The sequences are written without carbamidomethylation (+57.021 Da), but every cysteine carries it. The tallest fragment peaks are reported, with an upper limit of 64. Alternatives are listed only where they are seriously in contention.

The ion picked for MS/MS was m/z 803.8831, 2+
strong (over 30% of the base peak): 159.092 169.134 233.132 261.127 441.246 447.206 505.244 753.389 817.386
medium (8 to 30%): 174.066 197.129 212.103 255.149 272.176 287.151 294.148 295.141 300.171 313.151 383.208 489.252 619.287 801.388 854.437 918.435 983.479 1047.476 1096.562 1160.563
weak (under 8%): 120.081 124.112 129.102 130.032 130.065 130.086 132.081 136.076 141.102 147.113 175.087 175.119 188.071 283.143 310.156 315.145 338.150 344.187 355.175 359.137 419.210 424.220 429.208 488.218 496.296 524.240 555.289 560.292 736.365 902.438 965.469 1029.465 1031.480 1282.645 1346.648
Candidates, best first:
* M(+15.99)LWLETPTNPNM(+15.99)K (high, 99%)
Precursor error: -0.9 ppm | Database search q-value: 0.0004 | Source protein: cystathionine gamma-lyase (LOC118272150, A0A2H1VG61) | Protein positions: 148-160 | Taxon: Spodoptera frugiperda | Stretches of unproven order: M1-L2, P7-T8, P10-N11
Annotated peaks: y1-H2O+ at 129.102 | y1-NH3+ at 130.086 | y1+ at 147.113 | Imm-W at 159.092 | b2-CH4SO+ at 197.129 | NP internal at 212.103 | a2+ at 233.132 | b2+ at 261.127 | LW-CO internal at 272.176 | y2+ at 294.148 | PTN-H2O internal at 295.141 | LW internal at 300.171 | PTN internal at 313.151 | PNM(+15.99) internal at 359.137 | b3-CH4SO+ at 383.208 | a3+ at 419.210 | y4-CH4SO+ at 441.246 | b3+ at 447.206 | y4-NH3+ at 488.218 | y4+ at 505.244 | y9++ at 524.240 | y5-CH4SO+ at 555.289 | b4+ at 560.292 | y5+ at 619.287 | y7-CH4SO+ at 753.389 | y7+ at 817.386 | y8-CH4SO+ at 854.437 | y8+ at 918.435 | y9-CH4SO+ at 983.479 | y9-H2O+ at 1029.465 | y9+ at 1047.476 | y10-CH4SO+ at 1096.562 | y10+ at 1160.563 | y11-CH4SO+ at 1282.645 | y11+ at 1346.648

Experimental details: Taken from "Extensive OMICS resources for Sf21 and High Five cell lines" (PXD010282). The study covers Spodoptera frugiperda and Trichoplusia ni. Conditions of this sample: strain: Sf21; material: cells; extract: tryptic peptides, high pH reversed-phase prefractionated; method: MaxQuant Andromeda peak list, HCD FTMS. Protease used: trypsin. The peak lists were processed by MaxQuant, which moves fragments of known charge to their 1+ m/z.